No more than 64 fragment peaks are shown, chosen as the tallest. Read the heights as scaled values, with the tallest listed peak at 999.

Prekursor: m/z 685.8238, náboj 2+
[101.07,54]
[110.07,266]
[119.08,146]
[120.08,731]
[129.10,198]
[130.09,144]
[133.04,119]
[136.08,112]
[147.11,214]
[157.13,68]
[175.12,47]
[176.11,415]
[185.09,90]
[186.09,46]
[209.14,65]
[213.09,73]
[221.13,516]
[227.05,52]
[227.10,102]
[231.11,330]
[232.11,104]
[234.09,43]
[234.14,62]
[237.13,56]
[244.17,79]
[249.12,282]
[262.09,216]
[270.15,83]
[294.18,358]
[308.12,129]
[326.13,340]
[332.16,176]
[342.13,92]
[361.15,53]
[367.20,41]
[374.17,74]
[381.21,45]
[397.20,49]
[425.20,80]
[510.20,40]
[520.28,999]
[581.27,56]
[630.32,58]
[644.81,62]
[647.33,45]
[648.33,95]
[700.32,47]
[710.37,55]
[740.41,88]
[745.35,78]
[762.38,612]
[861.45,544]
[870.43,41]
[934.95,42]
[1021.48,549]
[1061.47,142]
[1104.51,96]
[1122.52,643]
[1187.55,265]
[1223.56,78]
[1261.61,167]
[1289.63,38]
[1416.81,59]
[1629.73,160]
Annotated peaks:
147.11 → y1 +K
294.18 → y2 +F
520.28 → y4 +PE
648.33 → y5 +Q
762.38 → y6 +N
861.45 → y7 +V
1021.48 → y8 +C(cam)
1122.52 → y9 +T
1223.56 → y10 +T
249.12 → b2 +FT
510.20 → b4 +TC(cam)
129.10 → y1-H2O
130.09 → y1-NH3
630.32 → y5-H2O
745.35 → y6-NH3
1104.51 → y9-H2O
231.11 → b2-H2O
332.16 → b3-H2O
221.13 → a2
227.10 → PE internal
234.09 → TC(cam)-CO internal
262.09 → TC(cam) internal
361.15 → TC(cam)V internal
374.17 → PEF internal
101.07 → immonium Q
120.08 → immonium F
133.04 → immonium C(cam)
Ranking:
- FTTC(cam)VNQPEFK (very high)
Modifications: carbamidomethylation on C4 | Formula: C61H91N15O19S | Theoretical neutral mass: 1369.6336 Da | Precursor mass error: -0.4 ppm

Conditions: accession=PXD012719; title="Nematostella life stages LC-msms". Organism(s): Nematostella vectensis. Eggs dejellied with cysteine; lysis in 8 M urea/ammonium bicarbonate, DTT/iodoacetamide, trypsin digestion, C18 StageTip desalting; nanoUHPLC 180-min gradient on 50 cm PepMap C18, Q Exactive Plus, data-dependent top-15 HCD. Proteolysis was carried out with trypsin. The software merged each recognised isotope cluster into one peak at charge 1.